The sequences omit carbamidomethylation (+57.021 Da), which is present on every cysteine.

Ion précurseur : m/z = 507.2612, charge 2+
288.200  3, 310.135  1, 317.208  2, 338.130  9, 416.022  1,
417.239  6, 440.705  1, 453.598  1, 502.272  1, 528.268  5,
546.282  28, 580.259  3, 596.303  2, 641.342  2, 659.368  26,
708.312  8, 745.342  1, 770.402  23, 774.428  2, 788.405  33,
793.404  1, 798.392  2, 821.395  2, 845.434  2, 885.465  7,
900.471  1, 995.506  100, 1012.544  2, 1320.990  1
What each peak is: y_2 +LR at 288.200; y_3 +E at 417.239; y_4 +E at 546.282; y_5 +L at 659.368; y_6 +E at 788.405; y_7 +P at 885.465; y_4-18 at 528.268; y_5-18 at 641.342; y_6-18 at 770.402; b_3-17 at 338.130; b_5-17 at 580.259; b_6-18 at 708.312; b_7-18 at 821.395
Best match: QPELEELR
ID confidence: 0.99
Mods: none | Calculated mass: 1012.5189 Da | Mass error: -10.9 ppm | Share of listed intensity explained: 56% | Bonds covered: 6 of 7 | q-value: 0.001 | Protein's organism: Periconia digitata

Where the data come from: The biological material was derived from Periconia digitata. Sample conditions: strain: Y3 (CNCM I-4278); material: mycelium. Digestion of the proteins employed trypsin. The instrument in this experiment was timsTOF Pro.